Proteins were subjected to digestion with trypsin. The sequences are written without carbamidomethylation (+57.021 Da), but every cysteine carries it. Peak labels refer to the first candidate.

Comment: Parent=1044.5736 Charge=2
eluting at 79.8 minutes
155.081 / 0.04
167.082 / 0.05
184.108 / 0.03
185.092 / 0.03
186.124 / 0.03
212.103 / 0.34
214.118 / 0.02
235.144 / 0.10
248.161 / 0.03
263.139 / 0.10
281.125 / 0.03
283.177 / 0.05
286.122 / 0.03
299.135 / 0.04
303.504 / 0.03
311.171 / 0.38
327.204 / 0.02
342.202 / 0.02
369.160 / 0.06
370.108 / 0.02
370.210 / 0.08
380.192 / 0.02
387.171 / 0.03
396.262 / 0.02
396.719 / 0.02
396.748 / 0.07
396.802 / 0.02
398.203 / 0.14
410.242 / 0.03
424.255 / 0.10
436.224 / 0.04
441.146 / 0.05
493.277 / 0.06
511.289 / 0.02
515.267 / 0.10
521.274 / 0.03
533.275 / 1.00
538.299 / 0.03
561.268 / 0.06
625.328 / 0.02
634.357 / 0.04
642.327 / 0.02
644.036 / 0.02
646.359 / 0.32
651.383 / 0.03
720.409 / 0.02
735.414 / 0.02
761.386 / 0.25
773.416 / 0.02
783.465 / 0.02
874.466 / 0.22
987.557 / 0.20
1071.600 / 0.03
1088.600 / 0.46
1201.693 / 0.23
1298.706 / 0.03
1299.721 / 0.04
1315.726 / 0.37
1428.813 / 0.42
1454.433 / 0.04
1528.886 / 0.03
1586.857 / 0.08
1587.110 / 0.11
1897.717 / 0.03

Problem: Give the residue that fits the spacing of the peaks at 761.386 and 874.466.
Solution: They sit 113.080 apart, and that matches leucine or isoleucine (L/I) (residue mass 113.084).

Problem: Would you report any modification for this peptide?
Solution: No.

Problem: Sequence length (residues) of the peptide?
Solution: 19 residues.

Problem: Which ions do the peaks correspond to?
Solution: 155.081 -> internal PG; 167.082 -> internal SP-H2O; 184.108 -> internal PN-CO; 185.092 -> internal SP; 186.124 -> internal NV-CO; 212.103 -> internal PN; 214.118 -> internal NV; 235.144 -> a2+; 248.161 -> y2+; 263.139 -> b2+; 281.125 -> internal SPN-H2O; 286.122 -> internal PGM; 299.135 -> internal SPN; 311.171 -> internal PNV; 327.204 -> internal NVL; 342.202 -> internal LID; 387.171 -> internal PGMT; 398.203 -> internal SPNV; 424.255 -> internal PNVL; 436.224 -> y4+; 515.267 -> y5-H2O+; 533.275 -> y5+; 538.299 -> internal PNVLN; 561.268 -> b5+; 642.327 -> b6-H2O+; 646.359 -> y6+; 651.383 -> internal PNVLNL; 761.386 -> y7+; 773.416 -> b7+; 874.466 -> y8+; 987.557 -> y9+; 1088.600 -> y10+; 1201.693 -> y11+; 1298.706 -> y12-NH3+; 1315.726 -> y12+; 1428.813 -> y13+

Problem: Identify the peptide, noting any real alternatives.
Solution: VYSPNVLNLTLIDLPGMTK
Assignment confidence: 0.99